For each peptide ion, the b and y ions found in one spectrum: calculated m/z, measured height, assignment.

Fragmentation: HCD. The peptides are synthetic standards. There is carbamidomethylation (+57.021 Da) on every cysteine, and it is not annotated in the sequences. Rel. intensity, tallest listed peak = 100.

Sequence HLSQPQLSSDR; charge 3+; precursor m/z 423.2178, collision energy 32
175.119(53) [y1],232.609(1) [y4^2+],233.624(5) [b4^2+],251.150(61) [b2]
282.150(5) [b5^2+],338.182(17) [b3],377.178(18) [y3],401.706(5) [y7^2+]
464.210(100) [y4],466.241(85) [b4],563.294(8) [b5],577.294(98) [y5]
691.352(11) [b6],705.353(10) [y6],802.405(3) [y7]

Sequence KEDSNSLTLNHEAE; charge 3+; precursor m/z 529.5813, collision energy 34
148.060(100) [y1],219.098(13) [y2],258.145(5) [b2],287.627(2) [b5^2+]
331.143(10) [b6^2+],356.667(4) [y6^2+],373.172(7) [b3],407.190(4) [y7^2+]
438.209(6) [b8^2+],460.204(8) [b4],485.199(25) [y4],574.247(17) [b5]
599.242(24) [y5],620.302(6) [b11^2+],661.279(67) [b6],684.823(5) [b12^2+]
712.326(14) [y6],720.342(3) [b13^2+],774.363(9) [b7],813.374(42) [y7]
875.411(5) [b8],926.458(2) [y8],1102.537(3) [b10]

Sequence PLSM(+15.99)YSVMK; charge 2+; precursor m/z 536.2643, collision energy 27
147.113(35) [y1],211.144(36) [b2],278.153(4) [y2],298.176(10) [b3]
774.352(10) [y6],794.375(3) [b7],861.384(100) [y7],974.469(35) [y8]

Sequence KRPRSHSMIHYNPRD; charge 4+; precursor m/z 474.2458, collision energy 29
134.045(4) [y1],269.682(3) [b4^2+],332.656(10) [y5^2+],387.199(42) [y3]
401.186(19) [y6^2+],410.893(45) [b10^3+],425.244(3) [b7^2+],452.875(2) [y11^3+]
457.728(5) [y7^2+],465.247(8) [b11^3+],490.764(30) [b8^2+],501.242(45) [y4]
503.261(30) [b12^3+],537.260(9) [y13^3+],547.306(100) [b9^2+],566.764(2) [y9^2+]
615.835(67) [b10^2+],664.305(59) [y5],801.364(6) [y6]

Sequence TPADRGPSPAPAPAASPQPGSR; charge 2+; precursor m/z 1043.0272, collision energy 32
175.119(11) [y1],199.108(3) [b2],416.225(17) [y4],541.273(13) [b5]
598.294(6) [b6],641.337(10) [y6],728.369(4) [y7],782.379(3) [b8]
850.945(100) [y18^2+],943.977(11) [y20^2+],950.469(9) [b10],967.496(10) [y10]
992.503(8) [y21^2+],1038.533(4) [y11],1118.559(7) [b12],1135.585(13) [y12]
1286.649(4) [b14],1303.675(13) [y14],1357.686(3) [b15],1444.718(4) [b16]
1487.760(5) [y16],1544.782(13) [y17],1669.829(8) [b18]

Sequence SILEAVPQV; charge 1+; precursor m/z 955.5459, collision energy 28
201.123(4) [b2],246.145(3) [y2],314.207(5) [b3],343.198(100) [y3]
442.266(6) [y4],443.250(5) [b4],514.287(39) [b5],613.356(10) [b6]
838.467(2) [b8]

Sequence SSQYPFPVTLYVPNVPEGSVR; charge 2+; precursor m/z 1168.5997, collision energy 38
175.071(4) [b2],175.119(15) [y1],303.130(12) [b3],418.241(22) [y4]
466.193(8) [b4],563.246(5) [b5],644.336(37) [y6],954.500(100) [y9]
1053.569(23) [y10],1216.632(36) [y11],1329.716(14) [y12],1430.764(28) [y13]
1529.832(7) [y14],1626.885(43) [y15],1773.953(6) [y16],1871.006(16) [y17]

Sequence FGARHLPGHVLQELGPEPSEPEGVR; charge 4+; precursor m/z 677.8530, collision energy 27
175.119(5) [y1],274.187(1) [y2],279.156(18) [y5^2+],331.209(7) [y3]
341.693(2) [b6^2+],343.677(1) [y6^2+],432.235(1) [b4],435.719(91) [y8^2+]
438.579(3) [b12^3+],460.251(3) [y4],481.593(12) [b13^3+],487.259(7) [b9^2+]
519.288(2) [b14^3+],536.794(8) [b10^2+],538.295(7) [b15^3+],548.767(18) [y10^2+]
557.304(61) [y5],569.294(3) [b5],570.646(3) [b16^3+],577.278(9) [y11^2+]
593.336(8) [b11^2+],613.660(5) [b17^3+],633.820(1) [y12^2+],646.011(1) [b18^3+]
657.365(20) [b12^2+],682.378(16) [b6],686.347(10) [y6],721.886(67) [b13^2+]
773.379(18) [y7],778.428(48) [b14^2+],779.431(18) [b7],806.939(100) [b15^2+]
836.453(1) [b8],855.465(1) [b16^2+],870.432(96) [y8],919.987(53) [b17^2+]
973.511(2) [b9],999.474(5) [y9],1072.580(3) [b10],1076.550(3) [b20^2+]
1096.527(4) [y10],1153.548(4) [y11],1185.664(1) [b11]

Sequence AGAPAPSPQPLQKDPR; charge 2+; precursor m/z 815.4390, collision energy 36
129.066(1) [b2],175.119(6) [y1],200.103(2) [b3],272.172(100) [y2]
297.156(7) [b4],368.193(4) [b5],387.199(1) [y3],465.246(1) [b6]
515.294(1) [y4],539.804(2) [y9^2+],552.278(1) [b7],583.320(2) [y10^2+]
631.846(3) [y11^2+],643.352(1) [y5],649.330(1) [b8],667.365(1) [y12^2+]
715.891(2) [y13^2+],751.410(1) [y14^2+],777.389(1) [b9],853.489(12) [y7]
981.548(1) [y8],1078.600(11) [y9],1165.632(3) [y10],1262.685(16) [y11]
1333.722(3) [y12],1358.706(3) [b14],1430.775(1) [y13]

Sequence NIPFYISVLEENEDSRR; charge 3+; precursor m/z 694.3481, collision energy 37
175.119(91) [y1],228.134(19) [b2],388.686(5) [y6^2+],418.252(28) [y3]
453.207(8) [y7^2+],517.729(3) [y8^2+],533.279(3) [y4],574.271(12) [y9^2+]
623.805(9) [y10^2+],667.321(43) [y11^2+],723.863(32) [y12^2+],776.365(6) [y6]
805.394(83) [y13^2+],878.929(43) [y14^2+],905.407(3) [y7],927.455(100) [y15^2+]
1147.534(5) [y9],1246.602(4) [y10],1333.634(6) [y11]

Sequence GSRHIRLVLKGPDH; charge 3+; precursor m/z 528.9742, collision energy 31
156.077(92) [y1],271.104(3) [y2],301.162(4) [b3],354.207(8) [b6^2+]
368.156(4) [y3],425.178(9) [y4],460.283(2) [b8^2+],516.825(3) [b9^2+]
580.872(12) [b10^2+],609.383(4) [b11^2+],642.880(4) [y11^2+],707.406(6) [b6]
715.423(100) [b13^2+]